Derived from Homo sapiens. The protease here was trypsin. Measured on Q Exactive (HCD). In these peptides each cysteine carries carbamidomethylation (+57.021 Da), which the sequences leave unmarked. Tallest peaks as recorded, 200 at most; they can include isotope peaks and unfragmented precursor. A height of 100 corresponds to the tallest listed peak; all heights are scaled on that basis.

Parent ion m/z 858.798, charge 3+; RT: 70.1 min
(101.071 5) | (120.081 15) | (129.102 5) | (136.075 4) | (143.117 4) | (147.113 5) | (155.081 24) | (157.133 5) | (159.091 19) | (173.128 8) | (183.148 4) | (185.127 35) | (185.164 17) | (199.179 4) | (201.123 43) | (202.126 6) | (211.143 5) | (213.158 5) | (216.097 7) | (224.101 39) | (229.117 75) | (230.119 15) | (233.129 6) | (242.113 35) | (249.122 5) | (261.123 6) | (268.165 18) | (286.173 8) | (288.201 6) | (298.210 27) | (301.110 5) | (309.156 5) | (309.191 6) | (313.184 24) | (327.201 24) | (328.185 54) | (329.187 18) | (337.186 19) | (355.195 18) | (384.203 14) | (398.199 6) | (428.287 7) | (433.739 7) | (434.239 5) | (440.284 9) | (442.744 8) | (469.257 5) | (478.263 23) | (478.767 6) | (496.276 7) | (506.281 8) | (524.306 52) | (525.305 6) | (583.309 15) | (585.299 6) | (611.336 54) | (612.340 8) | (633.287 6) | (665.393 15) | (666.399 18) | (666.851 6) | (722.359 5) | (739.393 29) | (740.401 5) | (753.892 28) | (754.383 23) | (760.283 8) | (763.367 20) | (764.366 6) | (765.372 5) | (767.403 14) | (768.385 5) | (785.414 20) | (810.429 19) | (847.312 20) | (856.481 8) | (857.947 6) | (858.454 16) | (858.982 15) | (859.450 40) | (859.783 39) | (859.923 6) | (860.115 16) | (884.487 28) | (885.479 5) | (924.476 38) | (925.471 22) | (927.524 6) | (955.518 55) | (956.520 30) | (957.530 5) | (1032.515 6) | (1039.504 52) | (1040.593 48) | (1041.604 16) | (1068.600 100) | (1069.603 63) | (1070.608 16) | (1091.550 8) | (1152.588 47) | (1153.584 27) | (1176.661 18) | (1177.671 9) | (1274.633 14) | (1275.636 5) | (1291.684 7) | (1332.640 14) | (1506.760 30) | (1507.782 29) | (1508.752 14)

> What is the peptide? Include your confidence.
GR[+10.0083]PYTLSVALPGSILDNAQSPELR[+10.0083]
How sure: 99%

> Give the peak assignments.
- 101.07: imm Q
- 136.08: imm Y
- 155.08: internal PG
- 173.13: internal LS-CO
- 183.15: internal LP-CO
- 185.13: y1
- 201.12: internal LS
- 202.13: internal LS M+1
- 211.14: internal LP
- 216.10: internal QS
- 224.10: internal PGS-H2O
- 229.12: internal LD
- 230.12: internal LD M+1
- 233.13: internal PY-CO
- 242.11: internal PGS
- 261.12: internal PY
- 268.17: internal LPG
- 298.21: y2
- 355.20: internal LPGS
- 384.20: b7-H2O^2
- 433.74: b8-H2O^2
- 434.24: b8-H2O^2 M+1
- 442.74: b8^2
- 469.26: b9-H2O^2
- 478.26: b9^2
- 478.77: b9^2 M+1
- 524.31: y4
- 525.31: y4 M+1
- 583.31: internal PGSILD
- 585.30: b5
- 611.34: y5
- 612.34: y5 M+1
- 722.36: y6-NH3
- 739.39: y6
- 740.40: y6 M+1
- 753.89: y14^2
- 767.40: b7-H2O
- 768.39: b7-NH3
- 785.41: b7
- 810.43: y7
- 884.49: b8
- 924.48: y8
- 927.52: a9
- 955.52: b9
- 956.52: b9 M+1
- 957.53: b9 M+2
- 1039.50: y9
- 1068.60: b10
- 1069.60: b10 M+1
- 1070.61: b10 M+2
- 1152.59: y10
- 1153.58: y10 M+1
- 1291.68: b13-H2O
- 1506.76: y14

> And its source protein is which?
28S rRNA (uridine-N(3))-methyltransferase (SPOUT1, Q5T280), residues 70 to 93.